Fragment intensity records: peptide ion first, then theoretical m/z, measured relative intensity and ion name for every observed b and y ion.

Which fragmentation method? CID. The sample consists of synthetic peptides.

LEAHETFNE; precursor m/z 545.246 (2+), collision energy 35
942.432 800 b8; 847.358 325 y7; 828.389 1000 b7
776.321 50 y6; 681.320 350 b6; 639.262 75 y5
580.273 225 b5; 510.219 175 y4; 488.704 100 y8^2
471.719 875 b8^2; 451.230 175 b4; 424.183 50 y7^2
414.698 75 b7^2; 409.172 175 y3; 341.164 75 b6^2
314.171 25 b3; 262.103 525 y2; 243.134 200 b2
226.119 150 b4^2

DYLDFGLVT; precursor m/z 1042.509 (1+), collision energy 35
923.451 1000 b8; 824.383 330 b7; 764.419 10 y7
711.298 30 b6; 654.277 20 b5

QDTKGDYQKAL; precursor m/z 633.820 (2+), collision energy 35
1138.574 23 y10; 1064.501 45 b9; 1023.547 114 y9
936.406 159 b8; 922.499 45 y8; 808.347 45 b7
794.404 159 y7; 737.383 23 y6; 645.284 80 b6
622.356 295 y5; 569.791 1000 y10^2; 568.273 625 b10^2
532.754 261 b9^2; 512.277 409 y9^2; 473.235 68 b4
461.753 57 y8^2; 459.293 91 y4; 404.677 11 b7^2
369.195 34 y6^2; 345.140 34 b3; 331.234 68 y3
323.146 23 b6^2; 244.093 68 b2; 203.139 34 y2

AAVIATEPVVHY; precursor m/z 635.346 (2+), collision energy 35
1127.609 10 y10; 1028.541 260 y9; 951.551 120 b10
915.457 650 y8; 852.483 40 b9; 844.420 750 y7
753.414 20 b8; 743.372 300 y6; 656.361 260 b7
614.330 1000 y5; 564.308 170 y10^2; 544.809 120 b11^2
527.319 230 b6; 517.277 50 y4; 514.774 170 y9^2
458.232 20 y8^2; 426.271 420 b5; 422.714 20 y7^2
418.208 40 y3; 372.190 20 y6^2; 355.234 220 b4
319.140 110 y2; 242.150 180 b3

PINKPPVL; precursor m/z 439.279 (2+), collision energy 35
780.498 110 y7; 746.456 100 b7; 667.414 1000 y6
647.388 10 b6; 553.371 80 y5; 550.335 10 b5
453.282 30 b4; 425.276 240 y4; 390.753 20 y7^2
373.732 580 b7^2; 328.223 10 y3; 325.187 120 b3
324.197 30 b6^2; 211.144 230 b2; 132.102 20 y1

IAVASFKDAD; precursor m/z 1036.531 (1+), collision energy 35
923.447 30 y9; 903.493 1000 b9; 852.410 140 y8
832.456 640 b8; 753.341 200 y7; 717.429 120 b7
682.304 190 y6; 595.272 130 y5; 589.334 140 b6
448.204 150 y4; 442.266 20 b5; 355.234 20 b4

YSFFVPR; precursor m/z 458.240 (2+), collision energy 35
752.409 140 y6; 665.377 1000 y5; 644.308 80 b5
545.239 90 b4; 518.309 600 y4; 398.171 70 b3
371.240 300 y3; 333.192 310 y5^2; 272.172 230 y2
251.103 400 b2; 175.119 20 y1

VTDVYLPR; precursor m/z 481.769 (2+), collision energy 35
863.462 80 y7; 762.414 870 y6; 691.366 150 b6
647.388 170 y5; 578.282 170 b5; 548.319 1000 y4
432.235 80 y7^2; 415.219 470 b4; 385.256 300 y3
381.711 30 y6^2; 316.150 210 b3; 272.172 240 y2
201.123 260 b2; 175.119 10 y1

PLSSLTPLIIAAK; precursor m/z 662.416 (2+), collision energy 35
1226.772 50 y12; 1177.719 20 b12; 1113.688 970 y11
1106.682 20 b11; 1035.645 40 b10; 1026.656 210 y10
939.624 210 y9; 922.561 50 b9; 826.540 1000 y8
809.477 20 b8; 725.492 660 y7; 628.439 10 y6
599.340 180 b6; 515.355 20 y5; 498.292 160 b5
470.315 90 y9^2; 402.271 60 y4; 385.208 60 b4
298.176 110 b3; 289.187 30 y3; 211.144 100 b2

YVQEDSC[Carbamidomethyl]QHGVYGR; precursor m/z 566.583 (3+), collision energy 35
767.839 50 y13^2; 718.305 1000 y12^2; 654.275 350 y11^2
635.267 20 b5; 589.754 140 y10^2; 551.294 20 y5
532.241 100 y9^2; 520.240 20 b4; 488.725 30 y8^2
395.204 10 y3; 391.198 50 b3; 263.139 90 b2